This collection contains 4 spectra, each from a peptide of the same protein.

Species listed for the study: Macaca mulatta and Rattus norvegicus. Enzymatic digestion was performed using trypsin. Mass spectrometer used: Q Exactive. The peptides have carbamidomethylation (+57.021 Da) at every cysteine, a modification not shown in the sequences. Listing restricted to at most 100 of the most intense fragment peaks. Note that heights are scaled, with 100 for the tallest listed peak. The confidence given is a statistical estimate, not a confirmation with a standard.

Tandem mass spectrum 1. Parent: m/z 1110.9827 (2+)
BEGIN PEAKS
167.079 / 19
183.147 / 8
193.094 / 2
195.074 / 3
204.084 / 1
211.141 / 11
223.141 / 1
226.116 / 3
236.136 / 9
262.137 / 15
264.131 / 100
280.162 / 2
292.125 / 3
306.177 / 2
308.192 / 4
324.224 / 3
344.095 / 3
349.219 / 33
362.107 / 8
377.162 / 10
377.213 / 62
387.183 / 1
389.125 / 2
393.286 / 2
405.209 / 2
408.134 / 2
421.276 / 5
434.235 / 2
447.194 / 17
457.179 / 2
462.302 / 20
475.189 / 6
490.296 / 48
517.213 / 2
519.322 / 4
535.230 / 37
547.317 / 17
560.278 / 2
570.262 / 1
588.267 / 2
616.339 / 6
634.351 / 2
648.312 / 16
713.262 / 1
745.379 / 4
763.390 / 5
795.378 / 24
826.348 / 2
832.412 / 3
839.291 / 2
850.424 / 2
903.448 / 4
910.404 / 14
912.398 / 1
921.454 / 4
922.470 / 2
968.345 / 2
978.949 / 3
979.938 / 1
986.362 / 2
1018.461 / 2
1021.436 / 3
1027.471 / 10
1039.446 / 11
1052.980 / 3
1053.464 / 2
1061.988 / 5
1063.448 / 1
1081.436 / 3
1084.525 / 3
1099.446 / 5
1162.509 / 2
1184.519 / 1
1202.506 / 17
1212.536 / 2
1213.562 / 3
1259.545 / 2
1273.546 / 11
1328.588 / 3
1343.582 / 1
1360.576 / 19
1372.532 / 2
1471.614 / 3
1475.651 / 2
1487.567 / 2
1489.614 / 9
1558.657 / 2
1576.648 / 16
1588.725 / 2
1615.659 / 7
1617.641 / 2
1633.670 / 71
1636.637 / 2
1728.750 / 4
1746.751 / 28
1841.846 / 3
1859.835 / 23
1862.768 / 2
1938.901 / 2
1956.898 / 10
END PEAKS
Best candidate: S(+79.97)PPLIGSESAYEDFLSADDK [99%]
Labelled peaks: [(262.137, "y2"), (377.162, "y3"), (535.230, "y5"), (648.312, "y6"), (795.378, "y7"), (910.404, "y8"), (1039.446, "y9"), (1202.506, "y10"), (1273.546, "y11"), (1360.576, "y12"), (1489.614, "y13"), (1576.648, "y14"), (1633.670, "y15"), (1746.751, "y16"), (1859.835, "y17"), (1956.898, "y18"), (978.949, "y18++"), (1027.471, "y19++"), (362.107, "b3"), (475.189, "b4"), (588.267, "b5"), (1021.436, "y9-H2O"), (1471.614, "y13-H2O"), (1615.659, "y15-H2O"), (1728.750, "y16-H2O"), (1018.461, "y19-H2O++"), (167.079, "b2-H3PO4"), (264.131, "b3-H3PO4"), (344.095, "b3-H2O"), (377.213, "b4-H3PO4"), (457.179, "b4-H2O"), (490.296, "b5-H3PO4"), (570.262, "b5-H2O"), (547.317, "b6-H3PO4"), (634.351, "b7-H3PO4"), (763.390, "b8-H3PO4"), (850.424, "b9-H3PO4"), (921.454, "b10-H3PO4"), (1084.525, "b11-H3PO4"), (1213.562, "b12-H3PO4"), (1328.588, "b13-H3PO4"), (1475.651, "b14-H3PO4"), (1588.725, "b15-H3PO4"), (447.194, "a4"), (560.278, "a5"), (1061.988, "prec-H3PO4++"), (183.147, "internal-PL-CO"), (211.141, "internal-PL"), (308.192, "internal-PPL"), (324.224, "internal-PLI"), (387.183, "internal-IGSE"), (389.125, "internal-SADD"), (408.134, "internal-YED"), (421.276, "internal-PPLI")]

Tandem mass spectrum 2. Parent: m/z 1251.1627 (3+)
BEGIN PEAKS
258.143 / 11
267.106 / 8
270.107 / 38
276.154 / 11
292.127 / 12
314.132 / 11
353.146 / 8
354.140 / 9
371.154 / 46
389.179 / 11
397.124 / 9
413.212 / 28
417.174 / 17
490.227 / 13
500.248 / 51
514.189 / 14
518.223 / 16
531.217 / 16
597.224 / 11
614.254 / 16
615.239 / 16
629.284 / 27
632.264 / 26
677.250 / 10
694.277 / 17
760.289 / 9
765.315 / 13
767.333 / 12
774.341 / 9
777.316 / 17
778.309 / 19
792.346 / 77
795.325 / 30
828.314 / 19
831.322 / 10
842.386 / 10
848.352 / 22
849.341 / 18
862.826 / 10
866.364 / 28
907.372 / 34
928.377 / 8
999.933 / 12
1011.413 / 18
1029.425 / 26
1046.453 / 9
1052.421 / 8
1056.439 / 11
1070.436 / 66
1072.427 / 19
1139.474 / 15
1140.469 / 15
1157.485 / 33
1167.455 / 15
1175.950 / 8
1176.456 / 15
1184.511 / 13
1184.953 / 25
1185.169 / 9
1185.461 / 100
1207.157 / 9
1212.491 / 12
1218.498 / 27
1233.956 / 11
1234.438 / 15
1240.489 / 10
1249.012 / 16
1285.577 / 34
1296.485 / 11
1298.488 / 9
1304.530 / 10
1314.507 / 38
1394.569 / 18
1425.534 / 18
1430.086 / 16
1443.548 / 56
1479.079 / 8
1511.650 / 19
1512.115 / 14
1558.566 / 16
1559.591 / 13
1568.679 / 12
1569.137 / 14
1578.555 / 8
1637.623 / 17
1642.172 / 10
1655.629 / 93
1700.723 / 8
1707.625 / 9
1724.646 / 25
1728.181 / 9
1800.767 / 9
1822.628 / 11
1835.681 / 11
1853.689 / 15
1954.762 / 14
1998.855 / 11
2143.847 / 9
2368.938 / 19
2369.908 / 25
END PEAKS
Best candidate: TPGDFNYAYQKPESTTES(+79.97)PDEEDYDYESHEK [99%]
Labelled peaks: [(276.154, "y2"), (413.212, "y3"), (500.248, "y4"), (629.284, "y5"), (792.346, "y6"), (907.372, "y7"), (1070.436, "y8"), (1185.461, "y9"), (1314.507, "y10"), (1443.548, "y11"), (1558.566, "y12"), (1655.629, "y13"), (828.314, "y13++"), (1822.628, "y14"), (1233.956, "y20++"), (1479.079, "y24++"), (371.154, "b4"), (518.223, "b5"), (632.264, "b6"), (795.325, "b7"), (866.364, "b8"), (1029.425, "b9"), (1157.485, "b10"), (1285.577, "b11"), (258.143, "y2-H2O"), (774.341, "y6-H2O"), (1052.421, "y8-H2O"), (1167.455, "y9-H2O"), (1296.485, "y10-H2O"), (1425.534, "y11-H2O"), (1637.623, "y13-H2O"), (1724.646, "y14-H3PO4"), (862.826, "y14-H3PO4++"), (1853.689, "y15-H3PO4"), (1184.953, "y20-H3PO4++"), (1249.012, "y21-H3PO4++"), (1394.569, "y23-H3PO4++"), (1430.086, "y24-H3PO4++"), (1642.172, "y27-H3PO4++"), (1728.181, "y29-H3PO4++"), (353.146, "b4-H2O"), (614.254, "b6-H2O"), (615.239, "b6-NH3"), (777.316, "b7-H2O"), (848.352, "b8-H2O"), (849.341, "b8-NH3"), (1011.413, "b9-H2O"), (1139.474, "b10-H2O"), (1140.469, "b10-NH3"), (1998.855, "b18-H3PO4"), (999.933, "b18-H3PO4++"), (490.227, "a5"), (767.333, "a7"), (1218.498, "prec-H3PO4+++"), (267.106, "internal-HE"), (270.107, "internal-PGD"), (292.127, "internal-YQ"), (314.132, "internal-PES"), (354.140, "internal-ESH"), (417.174, "internal-PGDF"), (531.217, "internal-PGDFN"), (694.277, "internal-PGDFNY")]

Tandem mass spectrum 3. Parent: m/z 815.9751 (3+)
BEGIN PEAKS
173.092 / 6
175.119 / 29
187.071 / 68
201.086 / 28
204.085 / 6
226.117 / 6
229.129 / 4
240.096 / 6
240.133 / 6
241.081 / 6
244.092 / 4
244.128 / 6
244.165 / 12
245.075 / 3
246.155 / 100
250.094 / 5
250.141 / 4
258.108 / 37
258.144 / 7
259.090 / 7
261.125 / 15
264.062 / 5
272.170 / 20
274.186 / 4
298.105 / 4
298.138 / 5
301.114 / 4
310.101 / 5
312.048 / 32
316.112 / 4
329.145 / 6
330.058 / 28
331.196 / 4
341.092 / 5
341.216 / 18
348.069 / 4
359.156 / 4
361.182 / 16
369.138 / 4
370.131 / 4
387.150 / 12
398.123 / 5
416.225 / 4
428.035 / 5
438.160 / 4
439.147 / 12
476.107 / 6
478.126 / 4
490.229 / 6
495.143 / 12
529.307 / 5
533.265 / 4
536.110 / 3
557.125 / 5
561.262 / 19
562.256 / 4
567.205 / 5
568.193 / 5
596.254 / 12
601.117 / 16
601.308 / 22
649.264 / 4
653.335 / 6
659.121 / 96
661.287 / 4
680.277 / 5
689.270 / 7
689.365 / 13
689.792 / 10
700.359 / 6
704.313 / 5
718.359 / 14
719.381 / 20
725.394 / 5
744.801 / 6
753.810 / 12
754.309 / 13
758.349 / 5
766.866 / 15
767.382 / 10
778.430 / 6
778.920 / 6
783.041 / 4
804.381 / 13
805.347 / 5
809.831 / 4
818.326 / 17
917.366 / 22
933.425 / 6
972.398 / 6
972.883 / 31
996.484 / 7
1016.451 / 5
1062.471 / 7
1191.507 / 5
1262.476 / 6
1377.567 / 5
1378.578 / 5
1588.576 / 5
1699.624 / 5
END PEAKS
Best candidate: GEAEQS(+79.97)EEEGEEEEDKAEDAR [99%]
Labelled peaks: [(175.119, "y1"), (246.155, "y2"), (361.182, "y3"), (561.262, "y5"), (804.381, "y7"), (933.425, "y8"), (1062.471, "y9"), (1191.507, "y10"), (596.254, "y10++"), (1377.567, "y12"), (753.810, "y13++"), (818.326, "y14++"), (187.071, "b2"), (258.108, "b3"), (387.150, "b4"), (229.129, "y2-NH3"), (744.801, "y13-H2O++"), (917.366, "y16-H3PO4++"), (240.096, "b3-H2O"), (369.138, "b4-H2O"), (359.156, "a4"), (298.105, "internal-EEG-H2O"), (316.112, "internal-EEG"), (329.145, "internal-AEQ"), (754.309, "y13++ 13C"), (1378.578, "y12 13C")]

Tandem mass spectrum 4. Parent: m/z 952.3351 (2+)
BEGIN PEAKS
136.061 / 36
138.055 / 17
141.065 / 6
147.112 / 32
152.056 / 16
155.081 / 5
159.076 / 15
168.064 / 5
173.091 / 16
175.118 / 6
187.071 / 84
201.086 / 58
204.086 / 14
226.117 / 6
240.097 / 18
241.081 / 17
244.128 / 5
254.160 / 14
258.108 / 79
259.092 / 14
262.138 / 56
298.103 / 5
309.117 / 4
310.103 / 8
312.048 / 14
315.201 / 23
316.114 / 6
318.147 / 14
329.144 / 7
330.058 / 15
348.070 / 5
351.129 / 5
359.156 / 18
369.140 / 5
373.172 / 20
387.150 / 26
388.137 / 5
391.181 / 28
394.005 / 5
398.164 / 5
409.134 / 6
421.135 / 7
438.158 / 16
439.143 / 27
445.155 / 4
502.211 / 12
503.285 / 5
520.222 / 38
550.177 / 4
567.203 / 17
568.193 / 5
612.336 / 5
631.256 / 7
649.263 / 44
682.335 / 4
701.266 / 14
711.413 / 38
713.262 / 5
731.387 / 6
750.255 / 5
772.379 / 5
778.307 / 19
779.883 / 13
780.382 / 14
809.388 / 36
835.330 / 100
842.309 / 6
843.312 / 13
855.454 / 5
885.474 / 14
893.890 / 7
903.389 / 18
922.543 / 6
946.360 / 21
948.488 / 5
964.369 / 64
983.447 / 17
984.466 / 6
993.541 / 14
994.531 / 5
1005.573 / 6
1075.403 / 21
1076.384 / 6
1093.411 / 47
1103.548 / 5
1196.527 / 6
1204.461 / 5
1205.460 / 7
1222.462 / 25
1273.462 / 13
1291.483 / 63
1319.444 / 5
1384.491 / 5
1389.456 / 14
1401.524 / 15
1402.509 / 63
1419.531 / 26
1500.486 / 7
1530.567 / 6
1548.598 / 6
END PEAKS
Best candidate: GEAEQS(+79.97)EEEGEEEEDK [99%]
Labelled peaks: [(147.112, "y1"), (262.138, "y2"), (391.181, "y3"), (520.222, "y4"), (649.263, "y5"), (778.307, "y6"), (835.330, "y7"), (964.369, "y8"), (1093.411, "y9"), (1222.462, "y10"), (1389.456, "y11"), (187.071, "b2"), (258.108, "b3"), (387.150, "b4"), (244.128, "y2-H2O"), (373.172, "y3-H2O"), (502.211, "y4-H2O"), (631.256, "y5-H2O"), (946.360, "y8-H2O"), (1075.403, "y9-H2O"), (1076.384, "y9-NH3"), (1291.483, "y11-H3PO4"), (1419.531, "y12-H3PO4"), (1500.486, "y12-NH3"), (750.255, "y12-H2O++"), (240.097, "b3-H2O"), (369.140, "b4-H2O"), (842.309, "b8-H3PO4"), (159.076, "a2"), (359.156, "a4"), (173.091, "internal-EA-CO"), (201.086, "internal-EA"), (241.081, "internal-EE-H2O"), (259.092, "internal-EE"), (298.103, "internal-EEG-H2O"), (316.114, "internal-EEG"), (329.144, "internal-AEQ"), (445.155, "internal-EEEG")]

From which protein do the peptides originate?
Microtubule-associated protein 1B (Map1b, P15205, Rattus norvegicus).